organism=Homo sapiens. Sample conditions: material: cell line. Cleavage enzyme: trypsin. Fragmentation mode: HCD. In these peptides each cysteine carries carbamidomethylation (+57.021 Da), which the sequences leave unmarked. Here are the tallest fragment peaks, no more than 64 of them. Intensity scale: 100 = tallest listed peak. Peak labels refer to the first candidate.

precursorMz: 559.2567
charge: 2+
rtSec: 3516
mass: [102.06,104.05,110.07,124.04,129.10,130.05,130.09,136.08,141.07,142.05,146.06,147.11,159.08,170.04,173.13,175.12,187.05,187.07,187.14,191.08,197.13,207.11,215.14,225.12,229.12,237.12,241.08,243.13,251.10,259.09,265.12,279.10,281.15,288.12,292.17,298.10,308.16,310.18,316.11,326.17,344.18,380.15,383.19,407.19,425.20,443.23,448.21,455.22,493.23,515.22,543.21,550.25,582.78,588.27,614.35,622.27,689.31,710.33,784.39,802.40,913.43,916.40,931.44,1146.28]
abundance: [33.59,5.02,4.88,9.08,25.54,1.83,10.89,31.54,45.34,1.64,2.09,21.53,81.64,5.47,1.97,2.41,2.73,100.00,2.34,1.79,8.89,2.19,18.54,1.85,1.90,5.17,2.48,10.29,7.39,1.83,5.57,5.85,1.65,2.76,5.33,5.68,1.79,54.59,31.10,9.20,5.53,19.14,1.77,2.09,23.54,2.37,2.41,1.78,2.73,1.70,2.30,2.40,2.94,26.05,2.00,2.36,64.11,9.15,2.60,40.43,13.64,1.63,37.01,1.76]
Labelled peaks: 187.07: b2; 159.08: a2; 689.31: y5; 310.18: y2; 802.40: y6; 931.44: y7; 102.06: immonium E; 136.08: immonium Y; 316.11: b3; 588.27: y4; 129.10: y1-H2O; 425.20: y3; 147.11: y1; 380.15: int(TYD); 215.14: int(LT); 913.43: y7-H2O; 130.09: y1-NH3; 243.13: int(EL); 326.17: int(ELT-H2O); 197.13: int(LT-H2O); 251.10: int(YD-CO); 279.10: int(YD); 298.10: b3-H2O; 265.12: int(TY); 344.18: int(ELT); 292.17: y2-H2O; 237.12: int(TY-CO); 288.12: a3; 493.23: int(LTYD); 784.39: y6-H2O; 241.08: int(EE-H2O); 550.25: precursor-H2O^2; 187.14: int(LT-CO); 543.21: int(TYDY); 407.19: y3-H2O; 225.12: int(EL-H2O); 259.09: int(EE)
Proposed sequence: GEELTYDYK
Estimated confidence: high
PTMs: none
Chemical formula: C50H72N10O19
Error: +1.2 ppm
Explained intensity: 86%
Backbone bonds with an ion: 7 of 8
Neutral mass: 1116.499 Da
Stretches of unproven order: G1-E2